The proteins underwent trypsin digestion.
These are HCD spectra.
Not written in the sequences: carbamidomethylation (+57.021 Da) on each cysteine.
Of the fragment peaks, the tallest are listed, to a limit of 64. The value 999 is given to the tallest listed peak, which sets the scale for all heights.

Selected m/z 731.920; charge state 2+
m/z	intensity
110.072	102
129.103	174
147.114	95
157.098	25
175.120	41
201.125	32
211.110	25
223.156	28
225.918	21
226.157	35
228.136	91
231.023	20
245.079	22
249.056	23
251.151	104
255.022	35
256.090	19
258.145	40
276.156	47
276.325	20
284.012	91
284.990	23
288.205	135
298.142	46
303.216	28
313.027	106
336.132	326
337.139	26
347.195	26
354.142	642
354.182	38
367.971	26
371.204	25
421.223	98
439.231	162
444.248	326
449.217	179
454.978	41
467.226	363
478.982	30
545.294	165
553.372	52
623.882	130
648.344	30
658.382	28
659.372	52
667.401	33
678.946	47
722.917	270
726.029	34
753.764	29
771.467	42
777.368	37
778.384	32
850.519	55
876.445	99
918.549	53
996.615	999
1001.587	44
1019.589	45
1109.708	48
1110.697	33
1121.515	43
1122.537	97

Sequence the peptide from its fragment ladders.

Neutral precursor mass: 1461.825 Da, from m/z 731.920 at charge 2+.

The y ladder begins at 19.018 (water plus a proton) and is read from the C-terminus:
y1 147.114: +128.096 = K
y2 276.156: +129.042 = E
y3 347.195: +71.039 = A
y4 444.248: +97.053 = P
y5 545.294: +101.046 = T
y6 658.382: +113.088 = L/I
y7 771.467: +113.085 = L/I
y9 996.615: +225.148 = tentatively K + P, order unknown
y10 1109.708: +113.093 = L/I
From the end of the y ladder to the whole peptide (MH+): 353.12 = a gap, not read here

b ladder from the N-terminus, baseline proton = 1.007:
b? 354.142: +353.135 = a gap, not read here
b? 467.226: +113.084 = L/I
b? 918.549: +451.323 = a gap, not read here
b? 1019.589: +101.040 = T

Sequence with mass gaps: [353.135 Da]L[225.148 Da]LLTPAEK. Leu and Ile weigh the same, so both are written L.

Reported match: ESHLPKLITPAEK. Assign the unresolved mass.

The gap of 353.135 is ESH, calculated 353.134.
The gap of 225.148 is PK, calculated 225.148.
Whole peptide: calculated 1461.819 Da, measured 1461.825.

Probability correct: 99%
Peaks accounted for: y1 (147.114); y2 (276.156); y3 (347.195); y4 (444.248); y5 (545.294); y6 (658.382); y7 (771.467); y9 (996.615); y10 (1109.708); y11++ (623.882); y12++ (667.401); b3 (354.142); b4 (467.226); b8 (918.549); b9 (1019.589); y1-H2O (129.103); y2-H2O (258.145); b3-H2O (336.132); b4-H2O (449.217); b9-H2O (1001.587); a4 (439.231); parent-H2O++ (722.917); int HL-CO (223.156); int PK (226.157); int HL (251.151); int PAE (298.142); int PKLIT (553.372); immonium H (110.072)